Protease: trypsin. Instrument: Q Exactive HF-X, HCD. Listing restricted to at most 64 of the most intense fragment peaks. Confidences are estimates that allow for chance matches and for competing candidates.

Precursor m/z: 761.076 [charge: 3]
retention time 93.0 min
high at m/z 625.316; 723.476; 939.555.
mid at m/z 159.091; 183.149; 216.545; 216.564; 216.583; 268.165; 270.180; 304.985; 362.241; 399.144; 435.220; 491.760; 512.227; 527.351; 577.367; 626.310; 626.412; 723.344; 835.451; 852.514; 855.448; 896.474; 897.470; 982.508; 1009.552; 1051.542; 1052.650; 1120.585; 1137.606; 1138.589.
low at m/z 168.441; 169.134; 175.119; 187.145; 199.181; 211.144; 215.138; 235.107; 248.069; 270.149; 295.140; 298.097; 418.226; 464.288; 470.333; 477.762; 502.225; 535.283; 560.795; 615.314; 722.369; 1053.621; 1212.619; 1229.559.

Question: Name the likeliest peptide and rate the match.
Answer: TC[Carbamidomethyl]HILPLFSC[Carbamidomethyl]LSEPVGPLIK
Probability: 0.99

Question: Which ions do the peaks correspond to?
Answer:
- 183.15: internal LP-CO
- 187.15: y3++
- 211.14: internal LP
- 235.11: internal FS
- 248.07: internal SC[Carbamidomethyl]
- 268.17: internal GPL
- 298.10: internal C[Carbamidomethyl]H
- 362.24: y7++
- 399.14: b3
- 418.23: b7++
- 464.29: internal PVGPL
- 470.33: y4
- 491.76: b8++
- 512.23: b4
- 527.35: y5
- 535.28: b9++
- 577.37: internal PVGPLI
- 625.32: b5
- 626.41: y6
- 722.37: b6
- 723.48: y7
- 835.45: b7
- 852.51: y8
- 939.56: y9
- 982.51: b8
- 1051.54: b9-H2O
- 1052.65: y10
- 1229.56: b10